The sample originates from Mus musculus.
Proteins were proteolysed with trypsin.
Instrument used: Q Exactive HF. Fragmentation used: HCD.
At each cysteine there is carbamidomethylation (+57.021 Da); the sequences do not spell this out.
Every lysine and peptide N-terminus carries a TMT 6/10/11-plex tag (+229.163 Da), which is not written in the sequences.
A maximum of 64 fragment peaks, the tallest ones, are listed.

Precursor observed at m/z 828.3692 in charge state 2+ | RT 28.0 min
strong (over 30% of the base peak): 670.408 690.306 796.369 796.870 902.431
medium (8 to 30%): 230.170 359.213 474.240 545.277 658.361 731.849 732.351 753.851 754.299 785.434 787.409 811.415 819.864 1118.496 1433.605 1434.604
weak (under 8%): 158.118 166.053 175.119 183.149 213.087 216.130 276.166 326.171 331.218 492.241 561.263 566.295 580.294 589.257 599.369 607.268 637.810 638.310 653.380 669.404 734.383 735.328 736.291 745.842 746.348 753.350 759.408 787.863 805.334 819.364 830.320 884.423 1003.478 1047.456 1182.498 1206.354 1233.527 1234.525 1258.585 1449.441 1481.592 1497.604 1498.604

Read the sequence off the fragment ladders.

Precursor m/z 828.3692 at 2+ works out to 1654.724 Da neutral mass.

y ions, from the C-terminus, starting at water plus a proton (19.018):
y1 166.053: +147.035 = M(+15.99)
y? 754.299: +588.246 = residues left unassigned
y? 1182.498: +428.199 = residues left unassigned
Intact peptide (MH+) less the final y ion: 473.23 = maybe D + E, or M(+15.99) + P, after taking off the terminal +229.16; order not shown

We read the b series from the N-terminus, starting from a proton (1.007):
b1 359.213: +358.206 = E with the terminal +229.16
b2 474.240: +115.027 = D
b3 545.277: +71.037 = A
b4 658.361: +113.084 = L/I
b5 787.409: +129.048 = E
b6 902.431: +115.022 = D
b7 1003.478: +101.047 = T

The complement of y 166.053 lies 487.21 from b 1003.478: residues left unassigned

The steps fix EDALEDT{487.21}M[Oxidation], where a mass stands for residues that they leave open. Mass does not tell L from I, so L stands for either.

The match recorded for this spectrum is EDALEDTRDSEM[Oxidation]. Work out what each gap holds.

487.21 Da is RDSE, whose residues add up to 487.203.
Whole peptide: calculated 1654.720 Da, measured 1654.724.

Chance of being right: 99%
Peak identities: y(1) = 166.053, cleaved tag = 230.170, a(1) = 331.218, b(1) = 359.213, b(2) = 474.240, b(3) = 545.277, b(8)^2+ = 580.294, y(5)-CH4SO = 589.257, b(9)^2+ = 637.810, b(9)^2+ M+1 = 638.310, b(4) = 658.361, y(6)-CH4SO = 690.306, y(6)-H2O = 736.291, b(11)^2+ = 745.842, b(11)^2+ M+1 = 746.348, y(6) = 754.299, a(5) = 759.408, b(5) = 787.409, p-CH4SO^2+ = 796.369, p-CH4SO^2+ M+1 = 796.870, y(7)-CH4SO = 805.334, p-H2O^2+ = 819.364, p-H2O^2+ M+1 = 819.864, b(6)-H2O = 884.423, b(6) = 902.431, b(7) = 1003.478, y(9)-CH4SO = 1047.456, y(10)-CH4SO = 1118.496, y(10) = 1182.498, y(11)-CH4SO = 1233.527, y(11)-CH4SO M+1 = 1234.525